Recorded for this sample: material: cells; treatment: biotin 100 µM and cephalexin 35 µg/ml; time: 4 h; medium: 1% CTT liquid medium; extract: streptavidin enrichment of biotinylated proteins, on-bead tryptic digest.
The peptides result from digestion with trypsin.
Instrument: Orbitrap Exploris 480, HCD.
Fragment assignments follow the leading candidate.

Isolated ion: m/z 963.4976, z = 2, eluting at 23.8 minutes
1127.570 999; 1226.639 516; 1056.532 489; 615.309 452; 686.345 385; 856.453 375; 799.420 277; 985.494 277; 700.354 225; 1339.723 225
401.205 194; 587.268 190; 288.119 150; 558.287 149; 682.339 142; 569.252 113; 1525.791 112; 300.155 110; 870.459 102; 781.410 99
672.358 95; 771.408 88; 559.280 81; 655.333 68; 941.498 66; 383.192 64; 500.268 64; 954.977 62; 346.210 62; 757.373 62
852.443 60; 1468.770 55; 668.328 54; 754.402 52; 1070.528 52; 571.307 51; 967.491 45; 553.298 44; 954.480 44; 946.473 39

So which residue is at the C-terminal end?
Lysine (K).

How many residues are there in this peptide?
It has 20 residues.

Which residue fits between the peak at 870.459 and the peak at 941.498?
The residue matching the gap of 71.039 is alanine (A), residue mass 71.037.

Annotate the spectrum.
  1127.57 b12
  1226.64 y13
  1056.53 y11
  615.31 y6
  686.35 y7
  856.45 y9
  799.42 b8
  985.49 y10
  700.35 b7
  1339.72 y14
  401.21 b4
  587.27 b6
  288.12 GET internal
  558.29 y5
  682.34 b7-18
  569.25 b6-18
  1525.79 y16
  300.16 b3
  870.46 b9
  781.41 b8-18
  672.36 a7
  941.50 b10
  383.19 b4-18
  954.98 p-17^2
  346.21 y3
  852.44 b9-18
  1468.77 y15
  668.33 y7-18
  754.40 y16-18^2
  1070.53 b11
  967.49 y10-18
  954.48 p-18^2

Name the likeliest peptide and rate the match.
LGETGELVAAEGLAGPDQAK (almost certain, 99%)

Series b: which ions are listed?
b3, b4, b6, b7, b8, b9, b10, b11 and b12.

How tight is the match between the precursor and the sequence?
Theoretical m/z = 963.4944, thus error = +3.4 ppm.

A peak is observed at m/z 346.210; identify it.
m/z 346.210: y3, the last 3 residues (QAK), charge 1+.

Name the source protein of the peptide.
DGPF domain protein (MXAN_5411, Q1D1B5), residues 33 to 52.